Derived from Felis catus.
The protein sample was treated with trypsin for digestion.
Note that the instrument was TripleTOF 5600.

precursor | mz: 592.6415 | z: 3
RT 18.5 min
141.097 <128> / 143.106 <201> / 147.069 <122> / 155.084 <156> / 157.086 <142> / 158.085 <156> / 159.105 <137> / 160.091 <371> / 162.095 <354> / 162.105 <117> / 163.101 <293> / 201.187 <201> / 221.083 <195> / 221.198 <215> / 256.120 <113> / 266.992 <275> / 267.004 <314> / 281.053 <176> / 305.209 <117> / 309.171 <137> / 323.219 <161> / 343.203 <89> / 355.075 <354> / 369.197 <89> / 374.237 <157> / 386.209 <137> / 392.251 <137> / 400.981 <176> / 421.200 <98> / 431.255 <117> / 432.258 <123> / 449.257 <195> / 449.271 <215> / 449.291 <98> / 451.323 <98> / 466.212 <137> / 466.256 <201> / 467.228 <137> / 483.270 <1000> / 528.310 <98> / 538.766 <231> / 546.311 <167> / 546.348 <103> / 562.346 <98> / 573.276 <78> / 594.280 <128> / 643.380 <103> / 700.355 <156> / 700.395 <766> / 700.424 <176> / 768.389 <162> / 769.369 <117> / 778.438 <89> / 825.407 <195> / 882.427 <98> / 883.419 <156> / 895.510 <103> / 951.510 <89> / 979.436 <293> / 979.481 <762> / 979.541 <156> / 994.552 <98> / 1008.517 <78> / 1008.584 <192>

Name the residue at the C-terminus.
Arginine [R].

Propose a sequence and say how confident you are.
{"[iTRAQ8plex]-SGPPGPPGGPGMPPGGR": "99%"}

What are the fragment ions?
386.209 y4 | 392.251 b1 | 431.255 b2-H2O | 449.271 b2 | 483.270 y5 | 528.310 b3-H2O | 538.766 y12 2+ | 546.311 b3 | 643.380 b4 | 700.395 b5 | 768.389 y8 | 825.407 y9 | 882.427 y10 | 951.510 b8 | 979.481 y11

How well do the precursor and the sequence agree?
From the calculated m/z, 592.6437, an error of -3.6 ppm follows.

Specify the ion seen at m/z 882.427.
m/z 882.427: y10, the last 10 residues (GGPGMPPGGR), charge 1+.

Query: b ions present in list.
b1, b2, b3, b4, b5 and b8.